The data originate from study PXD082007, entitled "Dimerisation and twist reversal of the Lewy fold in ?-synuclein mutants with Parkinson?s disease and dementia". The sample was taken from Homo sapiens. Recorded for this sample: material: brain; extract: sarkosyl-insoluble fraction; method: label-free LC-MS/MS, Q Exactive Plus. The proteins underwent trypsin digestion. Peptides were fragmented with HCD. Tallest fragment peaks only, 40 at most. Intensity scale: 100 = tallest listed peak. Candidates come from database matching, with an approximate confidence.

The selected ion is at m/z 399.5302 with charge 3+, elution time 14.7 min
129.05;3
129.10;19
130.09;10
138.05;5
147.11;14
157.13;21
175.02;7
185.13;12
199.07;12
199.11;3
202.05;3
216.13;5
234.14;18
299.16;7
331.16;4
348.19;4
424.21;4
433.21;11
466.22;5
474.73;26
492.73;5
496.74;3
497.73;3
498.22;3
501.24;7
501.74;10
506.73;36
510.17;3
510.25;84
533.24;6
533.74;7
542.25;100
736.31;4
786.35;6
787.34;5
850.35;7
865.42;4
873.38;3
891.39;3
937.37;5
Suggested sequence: LAM[+15.9949]TREMNSK
Assignment confidence: probable
Other contenders: LAMTREM[+15.9949]NSK (unlikely)
The site of the modification is ambiguous.
Modifications: oxidation on M3; Elemental formula: C47H85N15O17S2; Calculated monoisotopic mass: 1195.5689 Da; Mass error: -0.1 ppm; Protein: Protein kinase C and casein kinase substrate in neurons protein 1 (PACSIN1, Q9BY11); Position in protein: 169-178; Species: Homo sapiens; Neutral mass: 1195.569 Da
Peak annotations (best match):
* 542.25 = y9²⁺
* 510.25 = y9-CH4SO²⁺
* 506.73 = y8²⁺
* 474.73 = y8-CH4SO²⁺
* 157.13 = a2
* 129.10 = y1-H2O
* 234.14 = y2
* 147.11 = y1
* 185.13 = b2
* 433.21 = b4
* 130.09 = y1-NH3
* 533.74 = y9-NH3²⁺
* 533.24 = y9-H2O²⁺
* 216.13 = y2-H2O
* 424.21 = y7-H2O²⁺
* 865.42 = y7
* 331.16 = y3-NH3
* 348.19 = y3
* 498.22 = y8-NH3²⁺
* 497.73 = y8-H2O²⁺